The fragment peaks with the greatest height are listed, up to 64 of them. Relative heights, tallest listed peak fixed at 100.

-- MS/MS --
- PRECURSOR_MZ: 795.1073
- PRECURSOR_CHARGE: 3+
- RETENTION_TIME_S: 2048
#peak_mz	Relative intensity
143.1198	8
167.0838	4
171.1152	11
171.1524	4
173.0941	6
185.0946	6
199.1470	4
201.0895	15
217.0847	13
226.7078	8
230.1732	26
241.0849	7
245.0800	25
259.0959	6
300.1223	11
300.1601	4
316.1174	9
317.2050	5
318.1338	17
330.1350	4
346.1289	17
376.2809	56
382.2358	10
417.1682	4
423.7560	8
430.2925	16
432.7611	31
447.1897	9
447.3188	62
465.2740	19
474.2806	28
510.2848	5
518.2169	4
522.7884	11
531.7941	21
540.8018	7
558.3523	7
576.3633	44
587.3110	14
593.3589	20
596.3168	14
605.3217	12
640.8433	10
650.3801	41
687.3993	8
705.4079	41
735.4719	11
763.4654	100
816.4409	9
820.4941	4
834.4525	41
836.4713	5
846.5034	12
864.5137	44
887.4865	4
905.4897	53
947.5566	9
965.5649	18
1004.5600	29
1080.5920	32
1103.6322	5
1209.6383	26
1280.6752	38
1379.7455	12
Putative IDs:
- [+229.1629]-SIYGLTTDEAVVAEEEAK[+229.1629] (prob. 0.99)
Molecular formula: C99[13C]8H173N21[15N]2O37; Calculated mass: 2382.2572 Da; Precursor neutral mass: 2382.300 Da
Peaks accounted for: 763.4654: b5 | 447.3188: y2 | 376.2809: y1 | 905.4897: y6 | 576.3633: y3 | 864.5137: b6 | 834.4525: y5 | 650.3801: b4 | 705.4079: y4 | 1280.6752: b10 | 1080.5920: b8 | 1004.5600: y7 | 1209.6383: b9 | 230.1732: cleaved tag | 245.0800: internal DE | 593.3589: b3 | 965.5649: b7 | 318.1338: internal TTD | 346.1289: internal TDE | 430.2925: b2 | 201.0895: internal EA | 217.0847: internal TD | 1379.7455: b11 | 846.5034: b6-H2O | 735.4719: a5 | 300.1223: internal TTD-H2O | 171.1152: internal GL | 316.1174: internal DEA | 816.4409: y5-H2O | 947.5566: b7-H2O | 687.3993: y4-H2O | 143.1198: internal GL-CO | 241.0849: internal EE-H2O | 558.3523: y3-H2O | 173.0941: internal EA-CO | 259.0959: internal EE | 317.2050: b1 | 1103.6322: y8 | 199.1470: internal VV | 417.1682: internal TDEA | 300.1601: internal EAV | 887.4865: y6-H2O | 330.1350: internal AEE | 171.1524: internal VV-CO

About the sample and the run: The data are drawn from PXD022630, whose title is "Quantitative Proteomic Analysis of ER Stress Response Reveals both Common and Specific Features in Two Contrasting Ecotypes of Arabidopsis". The sample is from Arabidopsis thaliana. Protease used: trypsin. Tandem mass spectra were obtained on Q Exactive by means of HCD fragmentation.